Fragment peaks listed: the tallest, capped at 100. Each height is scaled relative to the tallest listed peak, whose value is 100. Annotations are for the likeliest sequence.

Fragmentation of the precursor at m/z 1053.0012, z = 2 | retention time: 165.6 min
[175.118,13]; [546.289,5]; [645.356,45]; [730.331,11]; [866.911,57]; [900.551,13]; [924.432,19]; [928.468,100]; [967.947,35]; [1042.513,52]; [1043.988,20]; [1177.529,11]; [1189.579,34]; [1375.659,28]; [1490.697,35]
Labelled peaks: y(1) at 175.118, y(4) at 546.289, y(5) at 645.356, b(8) at 730.331, y(15)++ at 866.911, y(16)++ at 924.432, y(8) at 928.468, y(17)++ at 967.947, y(9) at 1042.513, prec-H2O++ at 1043.988, b(11) at 1177.529, y(10) at 1189.579, y(11) at 1375.659, y(12) at 1490.697
Best hit: VASN[Deamidated]GGKDWFNPADVEIER
Estimated confidence: possible, 50%
Other possibilities: VASN[Deamidated]GGKDWFNPADVELER (possible, 50%)
Precursor neutral mass: 2103.988 Da

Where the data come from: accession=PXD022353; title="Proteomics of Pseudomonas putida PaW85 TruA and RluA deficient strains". Sample origin: Pseudomonas putida KT2440. Peptides were generated by digestion with trypsin. Spectra from LTQ Orbitrap XL.